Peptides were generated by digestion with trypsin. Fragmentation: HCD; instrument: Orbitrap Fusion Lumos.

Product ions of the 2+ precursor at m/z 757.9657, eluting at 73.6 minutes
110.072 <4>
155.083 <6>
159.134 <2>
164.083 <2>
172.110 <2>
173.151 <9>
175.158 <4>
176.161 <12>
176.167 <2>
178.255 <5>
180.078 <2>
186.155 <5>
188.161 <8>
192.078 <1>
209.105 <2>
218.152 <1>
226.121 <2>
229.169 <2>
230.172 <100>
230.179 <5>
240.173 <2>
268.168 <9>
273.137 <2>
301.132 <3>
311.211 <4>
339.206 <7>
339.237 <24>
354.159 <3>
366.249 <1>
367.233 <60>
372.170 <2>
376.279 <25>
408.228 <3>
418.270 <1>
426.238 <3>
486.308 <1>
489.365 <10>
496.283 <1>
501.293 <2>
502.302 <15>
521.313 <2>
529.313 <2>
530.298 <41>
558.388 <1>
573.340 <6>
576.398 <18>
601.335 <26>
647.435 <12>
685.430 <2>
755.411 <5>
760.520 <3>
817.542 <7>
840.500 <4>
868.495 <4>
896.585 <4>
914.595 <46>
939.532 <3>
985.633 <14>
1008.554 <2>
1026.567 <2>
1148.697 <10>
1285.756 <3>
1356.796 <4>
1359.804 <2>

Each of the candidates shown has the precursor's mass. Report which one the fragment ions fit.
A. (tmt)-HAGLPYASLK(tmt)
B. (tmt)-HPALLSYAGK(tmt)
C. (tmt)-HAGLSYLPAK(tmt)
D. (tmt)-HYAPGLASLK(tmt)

D fits best.

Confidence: 99%
Explained peaks: 376.279 y1; 489.365 y2; 576.398 y3; 647.435 y4; 760.520 y5; 817.542 y6; 914.595 y7; 985.633 y8; 1148.697 y9; 367.233 b1; 530.298 b2; 601.335 b3; 755.411 b5; 868.495 b6; 939.532 b7; 1026.567 b8; 558.388 y3-H2O; 896.585 y7-H2O; 1008.554 b8-H2O; 339.237 a1; 502.302 a2; 573.340 a3; 840.500 a6; 155.083 int(PG); 226.121 int(APG); 268.168 int(PGL); 339.206 int(APGL); 426.238 int(PGLAS); 110.072 immonium H; 230.172 whole tag